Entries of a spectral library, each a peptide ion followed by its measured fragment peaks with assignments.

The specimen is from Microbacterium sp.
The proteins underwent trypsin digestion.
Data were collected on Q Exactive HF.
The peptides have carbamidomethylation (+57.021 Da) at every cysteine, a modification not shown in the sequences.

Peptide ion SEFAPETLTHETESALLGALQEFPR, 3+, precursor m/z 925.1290
191.118[35] [int(FA-CO)]
199.181[34]
217.082[465] [b2]
219.113[38] [int(FA)]
227.103[59] [int(PE)]
242.150[80] [int(LQ)]
255.145[65] [y2-NH3]
272.172[279] [y2]
319.129[35]
328.151[55] [int(PET)]
364.150[393] [b3]
376.149[35]
417.177[40] [b4-H2O]
419.241[163] [y3]
435.187[114] [b4]
548.282[119] [y4]
676.342[245] [y5]
679.343[32] [int(PETLTH)]
789.425[227] [y6]
808.387[43]
860.463[191] [y7]
917.484[999] [y8]
1020.459[35]
1030.568[302] [y9]
1038.470[75]
1107.498[54]
1109.509[35]
1125.505[54]
1143.654[110] [y10]
1178.526[82]
1196.540[70]
1214.679[34] [y11]
1301.731[42] [y12]
1309.627[77]
1422.709[36]
1630.726[56] [b15]
1631.733[61] [b15 isotope]
1660.855[41] [y15]
1743.853[44]
1744.812[54]
Confidence: very high

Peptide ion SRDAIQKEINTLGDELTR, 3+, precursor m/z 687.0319
147.112[269]
157.134[821]
175.119[624] [y1]
183.113[382]
185.129[537]
201.123[572]
227.101[366]
229.119[669]
240.134[650]
249.160[423]
258.144[472]
272.173[542]
276.156[329]
277.155[289]
385.255[340]
389.242[463]
392.181[590]
485.331[254]
518.299[503] [y4]
543.292[543] [b5]
616.369[469]
671.348[802] [b6]
690.343[999] [y6]
745.407[302]
799.442[232] [b7]
803.422[509] [y7]
804.435[409]
828.521[301]
904.476[396] [y8]
905.482[446] [y8 isotope]
908.472[283] [y16^2]
989.542[320]
1018.515[620] [y9]
1019.522[734] [y9 isotope]
1054.620[428]
1071.533[324]
1131.597[251] [y10]
1132.611[371]
1189.629[416]
1200.569[363]
Confidence: very high

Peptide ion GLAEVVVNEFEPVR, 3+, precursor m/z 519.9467
110.071[100]
120.081[764] [imm(F)]
143.118[999] [a2]
171.112[417] [b2]
171.149[109] [int(VV-CO)]
173.092[106] [int(AE-CO)]
175.119[275] [y1]
199.143[103] [int(VV)]
201.087[329] [int(AE)]
242.149[101] [b3]
299.063[114]
300.063[288]
300.158[112]
371.241[421] [y3]
500.282[259] [y4]
647.350[161] [y5]
890.427[136] [y7]
Confidence: very high